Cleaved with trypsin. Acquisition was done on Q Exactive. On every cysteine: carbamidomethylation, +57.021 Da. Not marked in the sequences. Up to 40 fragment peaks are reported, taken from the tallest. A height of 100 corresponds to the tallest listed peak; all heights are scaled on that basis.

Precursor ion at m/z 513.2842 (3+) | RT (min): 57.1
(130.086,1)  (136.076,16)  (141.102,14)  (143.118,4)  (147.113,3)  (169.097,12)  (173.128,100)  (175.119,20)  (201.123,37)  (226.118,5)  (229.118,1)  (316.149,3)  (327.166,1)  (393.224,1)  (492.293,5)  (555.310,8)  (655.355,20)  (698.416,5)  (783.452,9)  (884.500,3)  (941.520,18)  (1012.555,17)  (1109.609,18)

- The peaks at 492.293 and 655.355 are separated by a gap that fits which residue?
  The gap comes to 163.062. The residue that fits is tyrosine (Y), residue mass 163.063.

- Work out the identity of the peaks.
  136.076 [Y immonium] | 141.102 [int(PA-CO)] | 169.097 [int(PA)] | 173.128 [a(2)] | 175.119 [y(1)] | 201.123 [b(2)] | 226.118 [int(PAG)] | 229.118 [int(DL)] | 316.149 [b(3)] | 327.166 [int(PAGT)] | 393.224 [y(3)] | 492.293 [y(4)] | 555.310 [y(10)++] | 655.355 [y(5)] | 783.452 [y(6)] | 884.500 [y(7)] | 941.520 [y(8)] | 1012.555 [y(9)] | 1109.609 [y(10)]

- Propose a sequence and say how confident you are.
  TVDLPAGTKYVAFR (99%)